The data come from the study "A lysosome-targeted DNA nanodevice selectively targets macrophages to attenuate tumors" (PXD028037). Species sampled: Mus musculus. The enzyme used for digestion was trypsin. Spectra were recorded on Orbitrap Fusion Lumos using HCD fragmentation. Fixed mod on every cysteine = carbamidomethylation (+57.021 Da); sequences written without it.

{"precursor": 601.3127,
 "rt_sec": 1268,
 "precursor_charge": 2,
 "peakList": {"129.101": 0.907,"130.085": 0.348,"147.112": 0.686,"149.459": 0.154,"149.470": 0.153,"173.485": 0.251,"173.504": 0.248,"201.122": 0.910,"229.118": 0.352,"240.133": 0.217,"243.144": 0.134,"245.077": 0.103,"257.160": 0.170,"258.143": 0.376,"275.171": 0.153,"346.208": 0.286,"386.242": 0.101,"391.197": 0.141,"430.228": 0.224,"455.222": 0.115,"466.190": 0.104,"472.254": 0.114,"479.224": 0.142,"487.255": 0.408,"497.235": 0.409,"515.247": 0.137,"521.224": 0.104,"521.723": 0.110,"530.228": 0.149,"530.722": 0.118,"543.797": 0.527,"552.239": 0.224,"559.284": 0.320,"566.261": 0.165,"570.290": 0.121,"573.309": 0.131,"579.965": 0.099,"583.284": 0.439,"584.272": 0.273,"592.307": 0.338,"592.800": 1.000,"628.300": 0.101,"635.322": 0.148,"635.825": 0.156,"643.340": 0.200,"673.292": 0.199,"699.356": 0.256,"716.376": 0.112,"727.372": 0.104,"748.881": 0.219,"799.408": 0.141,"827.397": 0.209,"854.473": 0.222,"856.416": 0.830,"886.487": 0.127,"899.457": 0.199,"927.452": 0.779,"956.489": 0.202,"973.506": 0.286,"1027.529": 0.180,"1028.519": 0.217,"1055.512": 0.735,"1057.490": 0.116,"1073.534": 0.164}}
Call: DLSSRPAEAQK
Probability correct: 0.99
Alternative assignments: none
PTMs: none
Matched intensity: 60%
Cleavages seen: 7 of 10
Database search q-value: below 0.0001
Neutral mass: 1200.611 Da
Order not fixed by the main ion series: S3-R5, P6-A7
What each peak is: 129.10: y1-18, 130.09: y1-17, 147.11: y1, 201.12: a2, 229.12: b2, 257.16: y2-18, 258.14: y2-17, 275.17: y2, 346.21: y3, 455.22: b9-18^2+, 487.26: y9^2+, 497.24: internal PAEAQ, 543.80: y10^2+, 559.28: b5, 592.31: precursor-18^2+, 592.80: precursor-17^2+, 643.34: y6, 727.37: b7, 856.42: b8, 899.46: a9, 927.45: b9, 973.51: y9, 1055.51: b10